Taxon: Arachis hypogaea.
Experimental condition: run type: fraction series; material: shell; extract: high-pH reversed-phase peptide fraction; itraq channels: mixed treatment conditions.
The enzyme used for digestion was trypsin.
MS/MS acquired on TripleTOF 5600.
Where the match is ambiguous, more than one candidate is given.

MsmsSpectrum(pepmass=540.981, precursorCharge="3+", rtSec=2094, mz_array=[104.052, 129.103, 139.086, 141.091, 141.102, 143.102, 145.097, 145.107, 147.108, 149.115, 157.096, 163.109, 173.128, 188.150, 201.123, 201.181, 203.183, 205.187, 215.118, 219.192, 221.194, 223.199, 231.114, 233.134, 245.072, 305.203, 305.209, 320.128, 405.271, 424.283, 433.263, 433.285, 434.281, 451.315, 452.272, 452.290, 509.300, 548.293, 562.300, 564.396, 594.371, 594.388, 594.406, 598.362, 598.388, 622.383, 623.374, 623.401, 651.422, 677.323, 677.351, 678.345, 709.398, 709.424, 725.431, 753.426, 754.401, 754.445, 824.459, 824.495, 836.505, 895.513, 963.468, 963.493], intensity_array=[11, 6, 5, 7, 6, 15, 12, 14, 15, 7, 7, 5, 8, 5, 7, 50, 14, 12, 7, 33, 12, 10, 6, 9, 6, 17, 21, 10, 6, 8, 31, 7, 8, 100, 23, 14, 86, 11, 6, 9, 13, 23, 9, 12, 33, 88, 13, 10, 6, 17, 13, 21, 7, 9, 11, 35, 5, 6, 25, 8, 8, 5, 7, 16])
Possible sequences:
1. (+304.21)-FGLMAAQFK(+304.21) (confidence 99%)
Formula: C62[13C]14H121N17[15N]2O17S
Calculated monoisotopic mass: 1619.9319 Da
Cleavages seen: 7 of 8
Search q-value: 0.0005
Measured neutral mass: 1619.921 Da
Ion assignments: 104.052: Imm-M; 305.209: cleaved tag; 424.283: a1; 451.315: y1; 509.300: b2; 594.388: a3; 598.388: y2; 622.383: b3; 709.424: y3-NH3; 725.431: a4; 753.426: b4; 824.459: b5; 895.513: b6